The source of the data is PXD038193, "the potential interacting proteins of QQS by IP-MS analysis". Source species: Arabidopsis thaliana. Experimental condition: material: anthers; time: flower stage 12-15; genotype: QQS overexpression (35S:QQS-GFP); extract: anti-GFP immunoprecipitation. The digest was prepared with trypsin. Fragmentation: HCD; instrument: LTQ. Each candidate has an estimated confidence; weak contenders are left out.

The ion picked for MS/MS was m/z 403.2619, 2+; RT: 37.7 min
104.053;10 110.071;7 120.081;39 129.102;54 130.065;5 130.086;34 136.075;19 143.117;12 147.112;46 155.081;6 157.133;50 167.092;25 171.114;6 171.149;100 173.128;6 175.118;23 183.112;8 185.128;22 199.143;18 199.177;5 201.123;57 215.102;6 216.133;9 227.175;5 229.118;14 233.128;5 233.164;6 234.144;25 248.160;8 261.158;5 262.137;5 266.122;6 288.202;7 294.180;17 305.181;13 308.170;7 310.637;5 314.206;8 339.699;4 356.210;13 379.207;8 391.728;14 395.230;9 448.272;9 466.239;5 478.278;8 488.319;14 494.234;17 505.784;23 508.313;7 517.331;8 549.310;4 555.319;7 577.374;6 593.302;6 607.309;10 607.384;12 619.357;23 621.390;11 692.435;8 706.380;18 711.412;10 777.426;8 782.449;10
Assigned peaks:
147.11 → y1 +K
248.16 → y2 +T
395.23 → y3 +F
508.31 → y4 +L
621.39 → y5 +I
692.44 → y6 +A
185.13 → b2 +LA
129.10 → y1-H2O
130.09 → y1-NH3
157.13 → a2
120.08 → Imm-F
Call: LAILFTK 0.50; or LALIFTK 0.50
These differ only by I and L, which have the same mass.
Neutral mass: 804.509 Da